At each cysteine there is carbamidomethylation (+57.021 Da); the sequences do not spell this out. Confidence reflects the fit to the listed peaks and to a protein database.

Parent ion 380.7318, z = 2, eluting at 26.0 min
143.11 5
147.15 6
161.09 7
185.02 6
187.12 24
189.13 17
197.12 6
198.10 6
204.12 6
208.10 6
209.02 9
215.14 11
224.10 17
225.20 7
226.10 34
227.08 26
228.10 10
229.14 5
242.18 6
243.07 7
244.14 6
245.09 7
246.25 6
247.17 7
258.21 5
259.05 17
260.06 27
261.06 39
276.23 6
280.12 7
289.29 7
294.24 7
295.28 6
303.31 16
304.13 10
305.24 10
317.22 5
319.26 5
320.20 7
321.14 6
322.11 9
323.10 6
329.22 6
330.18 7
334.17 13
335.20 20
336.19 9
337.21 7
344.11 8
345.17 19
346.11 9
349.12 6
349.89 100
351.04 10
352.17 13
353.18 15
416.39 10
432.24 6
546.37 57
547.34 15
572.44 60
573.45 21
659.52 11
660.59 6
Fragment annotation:
147.15,y1 +K
303.31,y3 +GV
416.39,y4 +L
209.02,y4++
572.44,y6 +GV
659.52,y7 +S
189.13,b2 +TS
345.17,b4 +GV
161.09,a2
317.22,a4
573.45,y6 M+1
660.59,y7 M+1
Call: TSGVLGVK
Confidence in the match: 0.99
Competing matches: none
Elemental formula: C33H61N9O11
Monoisotopic mass: 759.4491 Da
Cleavages seen: 5 of 7

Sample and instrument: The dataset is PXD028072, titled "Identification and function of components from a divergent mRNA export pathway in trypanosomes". Organism of origin: Trypanosoma cruzi Dm28c. Sample conditions: strain: Dm28c; treatment: pull-down bait TceIF4AIII. Digestion enzyme: trypsin. MS/MS acquired on LTQ Orbitrap XL ETD. Expect fragment mass errors of up to 0.5 m/z.